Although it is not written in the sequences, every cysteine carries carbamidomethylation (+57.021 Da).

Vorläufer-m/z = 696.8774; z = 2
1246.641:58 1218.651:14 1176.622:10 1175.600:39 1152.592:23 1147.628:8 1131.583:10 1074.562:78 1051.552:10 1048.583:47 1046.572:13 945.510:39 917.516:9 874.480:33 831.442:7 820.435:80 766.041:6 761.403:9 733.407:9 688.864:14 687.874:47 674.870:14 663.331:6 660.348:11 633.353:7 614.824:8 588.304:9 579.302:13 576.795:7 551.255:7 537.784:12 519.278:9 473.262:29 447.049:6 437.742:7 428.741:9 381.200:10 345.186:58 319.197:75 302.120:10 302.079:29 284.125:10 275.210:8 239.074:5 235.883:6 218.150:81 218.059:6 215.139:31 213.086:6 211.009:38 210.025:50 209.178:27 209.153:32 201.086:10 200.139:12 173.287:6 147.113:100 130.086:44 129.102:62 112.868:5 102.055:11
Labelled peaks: [(147.113, "y1 +K"), (218.150, "y2 +A"), (319.197, "y3 +T"), (519.278, "y5 +AE"), (733.407, "y7 +TL"), (1048.583, "y10 +PFA"), (345.186, "b3 +STR"), (660.348, "b6 +PFA"), (761.403, "b7 +T"), (381.200, "b7²⁺"), (874.480, "b8 +L"), (437.742, "b8²⁺"), (945.510, "b9 +A"), (473.262, "b9²⁺"), (1074.562, "b10 +E"), (537.784, "b10²⁺"), (1175.600, "b11 +T"), (588.304, "b11²⁺"), (1246.641, "b12 +A"), (129.102, "y1-H2O"), (130.086, "y1-NH3"), (200.139, "y2-H2O"), (428.741, "b8-H2O²⁺"), (579.302, "b11-H2O²⁺"), (614.824, "b12-H2O²⁺"), (917.516, "a9"), (1218.651, "a12"), (687.874, "precursor-H2O²⁺"), (201.086, "AE internal"), (215.139, "TL internal"), (102.055, "imm E")]
Plausible peptides:
#1 STRPFATLAETAK (0.99)
PTMs: none
Molecular formula: C61H101N17O20
Monoisotopic mass: 1391.7409 Da
Precursor mass error: -0.5 ppm
Cleavages seen: 8 of 12
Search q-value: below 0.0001
Source protein: Alpha-acetolactate decarboxylase (BSQ49_10250, A0A3Q8CTF9)
Residues: 131-143

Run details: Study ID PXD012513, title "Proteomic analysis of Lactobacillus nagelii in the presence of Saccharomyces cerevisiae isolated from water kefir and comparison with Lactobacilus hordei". Cultures TCA-precipitated, acetone washed, urea lysis with glass-bead disruption, DTT reduction, chloroacetamide alkylation, trypsin digestion, C18 desalting; nanoLC C18 120 min gradient on Q Exactive HF, data-dependent HCD, label-free. Enzymatic digestion was performed using trypsin. Fragmentation was carried out by HCD, with Q Exactive HF as the instrument.